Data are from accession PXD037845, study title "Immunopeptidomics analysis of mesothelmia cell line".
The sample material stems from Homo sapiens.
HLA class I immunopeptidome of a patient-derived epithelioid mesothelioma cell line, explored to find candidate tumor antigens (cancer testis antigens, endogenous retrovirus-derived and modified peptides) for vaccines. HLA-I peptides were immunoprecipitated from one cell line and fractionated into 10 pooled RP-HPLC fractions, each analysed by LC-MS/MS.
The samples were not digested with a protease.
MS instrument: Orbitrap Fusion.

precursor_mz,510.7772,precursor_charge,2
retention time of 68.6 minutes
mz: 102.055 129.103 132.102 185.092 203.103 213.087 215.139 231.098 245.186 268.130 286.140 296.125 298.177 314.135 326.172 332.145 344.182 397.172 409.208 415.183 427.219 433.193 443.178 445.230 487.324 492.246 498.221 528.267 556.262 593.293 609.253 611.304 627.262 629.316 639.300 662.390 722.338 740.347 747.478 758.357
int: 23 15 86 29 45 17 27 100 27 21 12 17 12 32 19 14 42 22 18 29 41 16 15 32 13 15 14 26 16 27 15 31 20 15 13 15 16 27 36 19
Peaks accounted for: b2 231.10, y1 132.10, a2 203.10, b3 344.18, b4-H2O 427.22, b4 445.23, int TTE-H2O 314.14, y2 245.19, int IT 215.14, b5-H2O 528.27, E immonium 102.06, b7-H2O 758.36, b3-H2O 326.17, b2-H2O 213.09, int TTTE 433.19, b6-H2O 629.32, int TTE 332.15
Ranked matches:
  TEITTTEII (prob. 99%)
Modified residues: none
Molecular formula: C44H77N9O18
Theoretical neutral mass: 1019.5387 Da
Precursor error: +1.2 ppm
Backbone bonds with an ion: 5 of 8
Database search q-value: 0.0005
From protein: Nucleosome-remodeling factor subunit BPTF (BPTF, Q12830)
Neutral mass: 1019.540 Da